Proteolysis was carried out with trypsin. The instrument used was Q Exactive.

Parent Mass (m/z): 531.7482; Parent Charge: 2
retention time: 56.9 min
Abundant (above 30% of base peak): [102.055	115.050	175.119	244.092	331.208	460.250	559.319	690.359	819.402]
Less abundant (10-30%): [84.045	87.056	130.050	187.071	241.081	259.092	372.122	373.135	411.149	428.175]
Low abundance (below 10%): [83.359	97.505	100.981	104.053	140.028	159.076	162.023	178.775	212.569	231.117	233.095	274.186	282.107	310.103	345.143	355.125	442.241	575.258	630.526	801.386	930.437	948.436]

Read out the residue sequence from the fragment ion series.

The 2+ precursor ion, m/z 531.7482, has neutral mass 1061.482 Da.

y series, read from the C-terminus, beginning at water plus a proton (19.018):
y1 175.119: +156.101 = R
y2 274.186: +99.067 = V
y3 331.208: +57.022 = G
y4 460.250: +129.042 = E
y5 559.319: +99.069 = V
y6 690.359: +131.040 = M
y7 819.402: +129.043 = E
y8 948.436: +129.034 = E
Final y -> MH+: 114.05 = a gap consistent with N, or G + G

b ions: N-terminus first, starting mass one proton (1.007):
b? 115.050: +114.043 = a gap consistent with N, or G + G
b? 244.092: +129.042 = E
b? 373.135: +129.043 = E

These singly charged ions give only part of the sequence: [114.043]EEMVEGVR.

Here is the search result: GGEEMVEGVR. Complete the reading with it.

Gap 114.043 -> GG (114.043)
Its calculated mass is 1061.481 Da, and the precursor gives 1061.482.

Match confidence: 99%
Fragment annotation:
immonium E-H2O: 84.045
a2: 87.056
immonium E: 102.055
immonium M: 104.053
b2: 115.050
internal-GE-CO: 159.076
y1: 175.119
internal-GE: 187.071
internal-MV: 231.117
internal-EE-H2O: 241.081
b3: 244.092
internal-EE: 259.092
y2: 274.186
y3: 331.208
a4: 345.143
b4-H2O: 355.125
b4: 373.135
y4-H2O: 442.241
y4: 460.250
y5: 559.319
y6: 690.359
y7-H2O: 801.386
y7: 819.402
y8-H2O: 930.437
y8: 948.436